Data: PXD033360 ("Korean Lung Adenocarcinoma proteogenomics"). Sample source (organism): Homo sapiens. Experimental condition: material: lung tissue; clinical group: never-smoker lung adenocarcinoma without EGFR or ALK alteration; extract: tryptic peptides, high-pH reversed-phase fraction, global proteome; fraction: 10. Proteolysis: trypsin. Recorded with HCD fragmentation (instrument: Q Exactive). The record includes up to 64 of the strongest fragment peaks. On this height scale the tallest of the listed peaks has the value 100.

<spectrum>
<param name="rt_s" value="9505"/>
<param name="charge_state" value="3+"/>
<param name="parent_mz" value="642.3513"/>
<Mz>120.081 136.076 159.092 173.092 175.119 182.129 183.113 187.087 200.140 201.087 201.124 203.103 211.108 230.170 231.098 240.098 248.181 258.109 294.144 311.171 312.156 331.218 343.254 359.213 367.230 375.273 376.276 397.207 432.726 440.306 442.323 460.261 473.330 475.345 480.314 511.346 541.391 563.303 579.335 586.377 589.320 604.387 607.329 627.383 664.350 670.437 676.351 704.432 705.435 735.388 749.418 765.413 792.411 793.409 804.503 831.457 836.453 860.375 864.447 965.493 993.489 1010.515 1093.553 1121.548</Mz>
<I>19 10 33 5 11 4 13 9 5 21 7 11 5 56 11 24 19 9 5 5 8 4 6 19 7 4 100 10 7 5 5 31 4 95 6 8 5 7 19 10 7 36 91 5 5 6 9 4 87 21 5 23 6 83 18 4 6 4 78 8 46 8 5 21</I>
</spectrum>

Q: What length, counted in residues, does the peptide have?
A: Residue count: 12.

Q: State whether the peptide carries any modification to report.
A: Yes. Present: a TMT 6/10/11-plex tag on the N-terminus and a TMT 6/10/11-plex tag on K12.

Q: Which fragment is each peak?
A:
ion	m/z
y1 +K(tmt)	376.276
y2 +V	475.345
y3 +E	604.387
y4 +T	705.435
y5 +V	804.503
b1 +(tmt)-E	359.213
b2 +T	460.261
b3 +F	607.329
b4 +W	793.409
b5 +A	864.447
b6 +E	993.489
b7 +Q	1121.548
y3-H2O	586.377
b3-H2O	589.320
a1	331.218
a3	579.335
a4	765.413
a5	836.453
a6	965.493
a7	1093.553
internal-AE-CO	173.092
internal-VT-H2O	183.113
internal-AE	201.087
internal-VT	201.124
internal-TE-CO	203.103
internal-TE	231.098
internal-EQ-H2O	240.098
internal-EQ	258.109
immonium F	120.081
immonium W	159.092
tag ion	230.170

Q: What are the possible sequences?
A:
1. (tmt)-ETFWAEQVTEVK(tmt), probability 99%

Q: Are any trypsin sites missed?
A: None.